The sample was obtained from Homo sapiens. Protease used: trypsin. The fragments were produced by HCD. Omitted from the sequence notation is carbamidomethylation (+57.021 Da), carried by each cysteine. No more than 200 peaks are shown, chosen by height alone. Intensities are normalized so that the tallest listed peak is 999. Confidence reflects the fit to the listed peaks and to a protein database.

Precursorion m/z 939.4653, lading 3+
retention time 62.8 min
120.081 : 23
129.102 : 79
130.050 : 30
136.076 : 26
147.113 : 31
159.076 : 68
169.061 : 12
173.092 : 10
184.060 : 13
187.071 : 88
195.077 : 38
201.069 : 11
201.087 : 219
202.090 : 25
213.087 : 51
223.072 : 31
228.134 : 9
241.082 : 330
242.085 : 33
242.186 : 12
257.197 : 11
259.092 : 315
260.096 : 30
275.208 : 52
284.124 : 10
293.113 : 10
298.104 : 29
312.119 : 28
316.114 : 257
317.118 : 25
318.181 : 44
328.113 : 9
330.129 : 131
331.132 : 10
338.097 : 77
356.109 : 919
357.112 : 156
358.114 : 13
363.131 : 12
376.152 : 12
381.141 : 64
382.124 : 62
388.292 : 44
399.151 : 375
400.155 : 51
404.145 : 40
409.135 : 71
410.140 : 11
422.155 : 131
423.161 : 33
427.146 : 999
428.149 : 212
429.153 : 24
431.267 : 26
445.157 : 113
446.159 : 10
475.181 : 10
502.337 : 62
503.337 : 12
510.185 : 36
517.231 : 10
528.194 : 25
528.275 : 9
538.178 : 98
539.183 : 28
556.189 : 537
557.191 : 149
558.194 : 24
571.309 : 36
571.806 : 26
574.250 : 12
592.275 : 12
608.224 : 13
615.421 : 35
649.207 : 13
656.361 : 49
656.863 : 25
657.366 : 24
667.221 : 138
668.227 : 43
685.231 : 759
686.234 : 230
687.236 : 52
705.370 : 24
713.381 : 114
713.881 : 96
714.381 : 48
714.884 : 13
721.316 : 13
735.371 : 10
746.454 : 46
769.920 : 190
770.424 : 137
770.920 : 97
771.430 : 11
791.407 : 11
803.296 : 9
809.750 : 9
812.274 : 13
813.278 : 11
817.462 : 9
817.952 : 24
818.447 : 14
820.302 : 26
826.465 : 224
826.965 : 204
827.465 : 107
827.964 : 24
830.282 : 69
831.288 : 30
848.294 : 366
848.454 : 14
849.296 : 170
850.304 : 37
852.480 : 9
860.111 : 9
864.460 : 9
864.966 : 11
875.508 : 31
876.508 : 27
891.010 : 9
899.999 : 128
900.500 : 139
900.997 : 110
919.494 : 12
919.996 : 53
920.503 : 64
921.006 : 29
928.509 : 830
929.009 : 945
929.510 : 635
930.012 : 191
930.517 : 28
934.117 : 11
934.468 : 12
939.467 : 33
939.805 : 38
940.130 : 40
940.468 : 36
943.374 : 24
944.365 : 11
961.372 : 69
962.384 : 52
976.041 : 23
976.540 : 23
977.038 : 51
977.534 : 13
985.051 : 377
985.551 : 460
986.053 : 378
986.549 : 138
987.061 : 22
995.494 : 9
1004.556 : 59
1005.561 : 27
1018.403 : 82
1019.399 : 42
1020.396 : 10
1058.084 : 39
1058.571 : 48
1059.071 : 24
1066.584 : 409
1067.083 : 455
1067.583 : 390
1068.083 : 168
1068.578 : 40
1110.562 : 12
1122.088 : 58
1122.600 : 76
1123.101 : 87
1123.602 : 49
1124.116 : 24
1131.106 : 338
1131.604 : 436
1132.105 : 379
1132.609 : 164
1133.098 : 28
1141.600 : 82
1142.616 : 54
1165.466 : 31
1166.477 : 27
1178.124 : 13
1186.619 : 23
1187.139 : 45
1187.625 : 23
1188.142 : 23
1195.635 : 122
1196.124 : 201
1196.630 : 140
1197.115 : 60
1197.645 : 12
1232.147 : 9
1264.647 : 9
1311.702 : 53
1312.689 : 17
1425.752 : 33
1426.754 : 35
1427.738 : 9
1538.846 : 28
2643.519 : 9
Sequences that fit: {"[Gln->pyro-Glu]-QEDAEEYLGFILNGLHEEMLNLKK": "99%"}
Modified residues: cyclisation to pyroglutamate on the N-terminus
Elemental formula: C126H194N30O41S
Calculated mass: 2815.3738 Da
Mass error: +0.1 ppm
Matched intensity: 91%
Measured neutral mass: 2815.374 Da
Residues whose order the peaks leave open: Q1-E2, G14-L15
Interpreted peaks: 427.146 (b4) | 929.009 (y16^2 isotope) | 356.109 (b3) | 928.509 (y16^2) | 685.231 (b6) | 929.510 (y16^2 2nd isotope) | 556.189 (b5) | 985.551 (y17^2 isotope) | 1067.083 (y18^2 isotope) | 1131.604 (y19^2 isotope) | 1066.584 (y18^2) | 1067.583 (y18^2 2nd isotope) | 1132.105 (y19^2 2nd isotope) | 986.053 (y17^2 2nd isotope) | 985.051 (y17^2) | 399.151 (a4) | 848.294 (b7) | 1131.106 (y19^2) | 241.082 (b2) | 259.092 (internal-EE) | 316.114 (internal-EDA) | 686.234 (b6 isotope) | 826.465 (y14^2) | 201.087 (internal-AE) | 428.149 (b4 isotope) | 826.965 (y14^2 isotope) | 930.012 (y16^2 3rd isotope) | 769.920 (y13^2) | 849.296 (b7 isotope) | 1068.083 (y18^2 3rd isotope) | 1132.609 (y19^2 3rd isotope) | 357.112 (b3 isotope) | 557.191 (b5 isotope) | 900.500 (y15^2 isotope) | 986.549 (y17^2 3rd isotope) | 667.221 (b6-H2O) | 770.424 (y13^2 isotope) | 330.129 (internal-AEE) | 422.155 (internal-EEY) | 899.999 (y15^2) | 1195.635 (y20^2) | 713.381 (y12^2) | 445.157 (internal-EDAE) | 900.997 (y15^2 2nd isotope) | 827.465 (y14^2 2nd isotope) | 538.178 (b5-H2O) | 770.920 (y13^2 2nd isotope) | 713.881 (y12^2 isotope) | 187.071 (internal-DA) | 1141.600 (y9) | 1018.403 (b9) | 129.102 (y1-H2O) | 338.097 (b3-H2O) | 409.135 (b4-H2O) | 830.282 (b7-H2O) | 961.372 (b8) | 159.076 (internal-DA-CO) | 920.503 (y16-NH3^2 isotope) | 502.337 (y4) | 1004.556 (y8) | 1122.088 (y19-H2O^2) | 919.996 (y16-NH3^2) | 1311.702 (y11) | 687.236 (b6 2nd isotope) | 275.208 (y2) | 213.087 (a2) | 400.155 (a4 isotope) | 977.038 (y17-H2O^2 2nd isotope) | 656.361 (y11^2) | 714.381 (y12^2 2nd isotope) | 746.454 (y6) | 318.181 (internal-LGF) | 388.292 (y3) | 668.227 (b6-H2O isotope) | 1019.399 (b9 isotope) | 404.145 (internal-EEY-H2O) | 939.805 (precursor^3 isotope) | 850.304 (b7 2nd isotope) | 571.309 (y9^2) | 615.421 (y5) | 1426.754 (y12 isotope) | 242.085 (b2 isotope) | 939.467 (precursor^3) | 1425.752 (y12) | 423.161 (internal-EEY isotope) | 1165.466 (b10) | 223.072 (b2-H2O) | 875.508 (y7) | 147.113 (y1) | 831.288 (b7-H2O isotope) | 260.096 (internal-EE isotope) | 921.006 (y16-NH3^2 2nd isotope) | 298.104 (internal-EDA-H2O) | 312.119 (internal-AEE-H2O) | 539.183 (b5-H2O isotope) | 1538.846 (y13) | 1166.477 (b10 isotope) | 876.508 (y7 isotope) | 1005.561 (y8 isotope) | 571.806 (y9^2 isotope) | 820.302 (a7) | 431.267 (internal-LGFI) | 136.076 (Imm-Y) | 656.863 (y11^2 isotope) | 528.194 (a5) | 317.118 (internal-EDA isotope) | 202.090 (internal-AE isotope) | 943.374 (b8-H2O) | 657.366 (y11^2 2nd isotope) | 558.194 (b5 2nd isotope) | 817.952 (y14-NH3^2) | 827.964 (y14^2 3rd isotope) | 429.153 (b4 2nd isotope) | 1186.619 (y20-H2O^2) | 976.540 (y17-H2O^2 isotope) | 120.081 (Imm-F) | 976.041 (y17-H2O^2) | 818.447 (y14-NH3^2 isotope) | 977.534 (y17-H2O^2 3rd isotope) | 714.884 (y12^2 3rd isotope) | 358.114 (b3 2nd isotope) | 919.494 (y16-H2O^2) | 242.186 (internal-LK) | 503.337 (y4 isotope) | 257.197 (y2-H2O) | 410.140 (b4-H2O isotope) | 331.132 (internal-AEE isotope) | 173.092 (internal-AE-CO) | 446.159 (internal-EDAE isotope) | 293.113 (internal-EY) | 1020.396 (b9 2nd isotope) | 228.134 (internal-LN) | 328.113 (a3) | 817.462 (y14-H2O^2)